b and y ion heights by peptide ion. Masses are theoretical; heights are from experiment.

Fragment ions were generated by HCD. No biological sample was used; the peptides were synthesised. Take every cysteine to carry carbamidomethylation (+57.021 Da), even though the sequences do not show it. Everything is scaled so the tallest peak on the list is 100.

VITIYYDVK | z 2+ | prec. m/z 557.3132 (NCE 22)
147.11	1.00 <y1>
213.16	35.01 <b2>
246.18	6.00 <y2>
314.21	9.00 <b3>
361.21	1.00 <y3>
427.29	1.00 <b4>
451.24	7.00 <y7++>
507.78	2.00 <y8++>
524.27	4.00 <y4>
687.33	20.00 <y5>
800.42	13.00 <y6>
901.47	100.00 <y7>
1014.55	4.00 <y8>

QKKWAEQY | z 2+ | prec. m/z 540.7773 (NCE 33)
182.08	100.00 <y1>
257.16	5.00 <b2>
310.14	27.00 <y2>
385.26	3.00 <b3>
386.21	54.98 <b6++>
439.18	2.00 <y3>
450.24	21.00 <b7++>
476.75	2.00 <y7++>
571.34	6.00 <b4>
642.37	4.00 <b5>
696.30	3.00 <y5>
771.41	16.00 <b6>
824.39	23.00 <y6>
899.47	7.00 <b7>
952.49	4.00 <y7>

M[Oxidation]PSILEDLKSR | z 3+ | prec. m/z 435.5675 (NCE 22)
195.63	2.44 <y3++>
245.10	12.19 <b2>
252.17	100.00 <y4++>
262.15	9.75 <y2>
309.68	18.30 <y5++>
332.13	2.44 <b3>
374.20	30.49 <y6++>
390.25	10.97 <y3>
430.75	90.23 <y7++>
445.21	3.66 <b4>
487.29	17.08 <y8++>
503.33	3.66 <y4>
530.80	53.66 <y9++>
558.30	4.88 <b5>
579.33	79.25 <y10++>
618.36	4.88 <y5>
687.34	2.44 <b6>
747.40	4.88 <y6>
802.37	15.86 <b7>
860.48	3.66 <y7>

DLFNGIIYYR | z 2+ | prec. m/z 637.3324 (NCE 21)
175.12	9.00 <y1>
229.12	60.99 <b2>
338.18	20.00 <y2>
376.19	31.01 <b3>
490.23	12.00 <b4>
501.25	58.01 <y3>
523.28	52.00 <y8++>
547.25	13.00 <b5>
579.82	4.00 <y9++>
614.33	100.00 <y4>
660.34	22.00 <b6>
727.41	20.00 <y5>
773.42	11.00 <b7>
784.44	60.01 <y6>
898.48	89.01 <y7>
936.48	4.00 <b8>
1045.55	56.98 <y8>
1099.55	2.00 <b9>

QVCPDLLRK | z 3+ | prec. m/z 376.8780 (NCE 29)
147.11	22.00 <y1>
208.65	5.00 <y3++>
228.13	8.00 <b2>
265.19	37.99 <y4++>
303.21	23.00 <y2>
322.71	7.00 <y5++>
371.23	100.00 <y6++>
388.16	5.00 <b3>
416.30	83.01 <y3>
451.25	42.99 <y7++>
491.76	4.00 <b8++>
529.38	72.02 <y4>
644.41	77.00 <y5>
741.46	48.00 <y6>

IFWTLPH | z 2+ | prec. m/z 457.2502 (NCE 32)
156.08	23.00 <y1>
253.13	100.00 <y2>
261.16	8.00 <b2>
366.21	10.00 <y3>
467.26	10.00 <y4>
653.34	18.99 <y5>
800.41	5.00 <y6>

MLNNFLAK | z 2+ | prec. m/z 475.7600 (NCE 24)
147.11	7.00 <y1>
218.15	9.00 <y2>
245.13	25.00 <b2>
331.23	4.00 <y3>
359.17	3.00 <b3>
410.24	6.00 <y7++>
478.30	4.00 <y4>
592.35	9.00 <y5>
620.29	2.00 <b5>
706.39	100.00 <y6>
819.47	40.99 <y7>

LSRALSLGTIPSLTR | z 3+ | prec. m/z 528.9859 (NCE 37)
175.12	7.00 <y1>
201.12	3.00 <b2>
276.17	2.00 <y2>
287.17	17.00 <y5++>
389.25	5.00 <y3>
428.26	1.00 <b4>
476.28	17.00 <y4>
541.35	3.00 <b5>
573.34	100.00 <y5>
628.38	10.00 <b6>
686.42	4.00 <y6>
741.46	7.00 <b7>
787.47	2.00 <y7>
798.48	10.00 <b8>
844.49	3.00 <y8>
899.53	18.99 <b9>
1012.61	2.00 <b10>

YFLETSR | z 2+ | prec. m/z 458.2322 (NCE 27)
175.12	4.00 <y1>
262.15	2.00 <y2>
303.17	2.00 <y5++>
311.14	22.00 <b2>
363.20	11.00 <y3>
376.70	2.00 <y6++>
424.22	2.00 <b3>
492.24	29.00 <y4>
605.33	100.00 <y5>
752.39	24.00 <y6>

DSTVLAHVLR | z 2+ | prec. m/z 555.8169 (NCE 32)
175.12	13.00 <y1>
203.07	8.00 <b2>
288.20	9.00 <y2>
298.19	9.00 <y5++>
304.11	24.00 <b3>
354.73	22.00 <y6++>
387.27	15.00 <y3>
403.18	15.00 <b4>
404.26	16.00 <y7++>
454.79	15.00 <y8++>
498.30	6.00 <y9++>
516.27	3.00 <b5>
524.33	43.99 <y4>
587.30	1.00 <b6>
595.37	83.98 <y5>
708.45	100.00 <y6>
724.36	2.00 <b7>
807.52	26.00 <y7>
823.43	2.00 <b8>
908.57	10.00 <y8>

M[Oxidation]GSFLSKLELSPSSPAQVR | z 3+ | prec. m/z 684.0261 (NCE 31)
175.12	9.00 <y1>
205.06	24.00 <b2>
274.19	2.00 <y2>
285.67	9.00 <y5++>
292.10	9.00 <b3>
421.23	42.99 <y8++>
439.16	3.00 <b4>
464.75	7.00 <y9++>
473.28	4.00 <y4>
505.25	6.00 <b9++>
552.25	6.00 <b5>
561.80	3.00 <b10++>
570.34	40.99 <y5>
605.31	4.00 <b11++>
639.28	2.00 <b6>
657.37	28.00 <y6>
744.40	33.01 <y7>
749.91	7.00 <y14++>
767.38	3.00 <b7>
806.46	3.00 <y15++>
841.45	100.00 <y8>
879.99	4.00 <y16++>
880.46	8.00 <b8>
928.48	28.00 <y9>
952.02	4.00 <y18++>
1009.50	11.00 <b9>
1041.57	11.00 <y10>
1122.59	6.00 <b10>
1170.61	6.00 <y11>
1209.62	7.00 <b11>
1283.70	3.00 <y12>

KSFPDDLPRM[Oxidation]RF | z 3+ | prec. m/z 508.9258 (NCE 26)
166.09	6.45 <y1>
216.13	4.30 <b2>
363.20	1.07 <b3>
418.23	31.18 <y6++>
475.75	17.20 <y7++>
533.26	2.15 <y8++>
575.28	5.38 <b5>
581.79	29.03 <y9++>
655.32	32.25 <y10++>
680.35	1.07 <b11++>
690.31	13.98 <b6>
698.84	100.00 <y11++>

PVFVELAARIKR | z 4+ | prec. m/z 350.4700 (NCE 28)
175.12	14.00 <y1>
197.13	30.00 <b2>
238.83	2.00 <y6+++>
276.52	2.00 <y7+++>
303.21	2.00 <y2>
322.22	17.00 <y5++>
344.20	32.01 <b3>
357.74	100.00 <y6++>
414.28	60.01 <y7++>
416.30	3.00 <y3>
443.27	12.00 <b4>
478.80	12.00 <y8++>
528.34	1.00 <y9++>
572.31	5.00 <b5>